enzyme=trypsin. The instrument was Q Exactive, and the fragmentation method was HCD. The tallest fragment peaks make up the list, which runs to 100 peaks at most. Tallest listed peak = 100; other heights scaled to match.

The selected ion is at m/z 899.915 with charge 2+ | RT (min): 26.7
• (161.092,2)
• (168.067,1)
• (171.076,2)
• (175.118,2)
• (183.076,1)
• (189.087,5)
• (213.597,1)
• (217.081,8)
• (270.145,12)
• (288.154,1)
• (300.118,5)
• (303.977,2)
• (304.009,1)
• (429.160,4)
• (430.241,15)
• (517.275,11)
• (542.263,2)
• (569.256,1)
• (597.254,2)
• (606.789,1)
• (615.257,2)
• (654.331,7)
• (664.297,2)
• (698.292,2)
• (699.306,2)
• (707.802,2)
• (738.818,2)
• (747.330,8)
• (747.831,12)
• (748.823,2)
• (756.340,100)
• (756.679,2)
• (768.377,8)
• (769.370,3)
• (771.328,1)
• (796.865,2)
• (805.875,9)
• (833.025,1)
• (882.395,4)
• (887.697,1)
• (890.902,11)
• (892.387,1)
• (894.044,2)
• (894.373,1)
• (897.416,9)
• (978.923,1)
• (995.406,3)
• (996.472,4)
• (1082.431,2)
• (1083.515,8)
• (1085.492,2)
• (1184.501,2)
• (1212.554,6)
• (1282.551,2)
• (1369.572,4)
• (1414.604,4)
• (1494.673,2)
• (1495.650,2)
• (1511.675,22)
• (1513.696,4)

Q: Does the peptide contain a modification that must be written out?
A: The answer is no.

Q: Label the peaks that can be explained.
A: 161.09 -> a(2), 171.08 -> b(2)-H2O, 175.12 -> y(1), 189.09 -> b(2), 217.08 -> int ES, 270.15 -> b(3)-H2O, 288.15 -> b(3), 300.12 -> int PSD, 429.16 -> int PSDE, 430.24 -> y(4), 517.28 -> y(5), 542.26 -> y(10)^2, 569.26 -> b(6)-H2O, 606.79 -> y(11)^2, 615.26 -> int PSDESV, 654.33 -> y(6), 664.30 -> y(12)^2, 698.29 -> b(7)-H2O, 699.31 -> y(13)-NH3^2, 707.80 -> y(13)^2, 747.33 -> y(14)-H2O^2, 747.83 -> y(14)-NH3^2, 756.34 -> y(14)^2, 768.38 -> y(7), 796.87 -> y(15)-H2O^2, 805.88 -> y(15)^2, 890.90 -> p-H2O^2, 897.42 -> y(8), 996.47 -> y(9), 1083.52 -> y(10), 1212.55 -> y(11), 1282.55 -> b(12), 1369.57 -> b(13), 1414.60 -> y(13), 1494.67 -> y(14)-NH3, 1511.68 -> y(14)

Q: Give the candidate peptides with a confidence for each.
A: TSVPSDESVENHSPASR
Chance of being right: 0.99

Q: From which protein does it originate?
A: Protein sel-1 homolog 1 (SEL1L, F1MGJ5), residues 37 to 53.

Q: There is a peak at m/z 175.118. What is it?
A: That's y(1) at m/z 175.118, in other words the last residue (R), charge 1+.